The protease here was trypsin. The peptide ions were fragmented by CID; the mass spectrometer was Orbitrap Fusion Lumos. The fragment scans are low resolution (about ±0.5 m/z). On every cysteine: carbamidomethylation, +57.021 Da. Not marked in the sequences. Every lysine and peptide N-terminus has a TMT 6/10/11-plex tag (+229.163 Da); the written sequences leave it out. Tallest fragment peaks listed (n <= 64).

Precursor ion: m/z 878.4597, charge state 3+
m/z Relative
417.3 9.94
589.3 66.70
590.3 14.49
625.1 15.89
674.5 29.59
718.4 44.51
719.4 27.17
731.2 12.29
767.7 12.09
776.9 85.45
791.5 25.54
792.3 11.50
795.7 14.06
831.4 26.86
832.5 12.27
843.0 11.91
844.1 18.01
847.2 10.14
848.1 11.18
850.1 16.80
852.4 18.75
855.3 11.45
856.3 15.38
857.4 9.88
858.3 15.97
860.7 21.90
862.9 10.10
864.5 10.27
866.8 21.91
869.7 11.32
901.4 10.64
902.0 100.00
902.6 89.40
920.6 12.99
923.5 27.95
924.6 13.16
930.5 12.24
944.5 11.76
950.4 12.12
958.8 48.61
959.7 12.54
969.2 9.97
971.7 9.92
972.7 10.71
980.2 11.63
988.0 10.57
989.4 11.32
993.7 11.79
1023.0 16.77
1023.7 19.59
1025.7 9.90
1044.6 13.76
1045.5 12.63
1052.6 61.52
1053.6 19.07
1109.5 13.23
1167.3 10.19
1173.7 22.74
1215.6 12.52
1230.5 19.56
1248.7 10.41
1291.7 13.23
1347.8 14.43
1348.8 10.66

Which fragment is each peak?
[(417.3, "y3 +ELR"), (589.3, "y5 +GD"), (718.4, "y6 +E"), (831.4, "y7 +L"), (930.5, "y8 +V"), (1044.6, "y9 +N"), (791.5, "y14++"), (856.3, "y15++ +E"), (993.7, "y18++ +AGF"), (923.5, "b7"), (1052.6, "b8 +E"), (1248.7, "b10 +PV"), (1347.8, "b11 +V"), (674.5, "b11++"), (731.2, "b12++ +I"), (795.7, "b13++ +E"), (852.4, "b14++ +N"), (902.0, "b15++ +V"), (958.8, "b16++ +L"), (1023.0, "b17++ +E"), (1230.5, "b21++"), (1173.7, "b20++ or y10"), (590.3, "y5 13C"), (832.5, "y7 13C"), (924.6, "b7 13C"), (1053.6, "b8 13C"), (1348.8, "b11 13C")]

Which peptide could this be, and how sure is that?
SMVTAGFEPVVIENVLEGDELR
P(correct): 99%
Alternative assignments: none close

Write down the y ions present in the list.
y3, y5, y6, y7, y8, y9, y14, y15 and y18.

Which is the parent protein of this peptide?
O-phosphoseryl-tRNA(Sec) selenium transferase (Sepsecs, A6IJH3), residues 178 to 199.

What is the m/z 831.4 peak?
m/z 831.4 is labelled y7, which refers to the last 7 residues (LEGDELR), charge 1+.

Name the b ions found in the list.
b7, b8, b10, b11, b12, b13, b14, b15, b16, b17 and b21.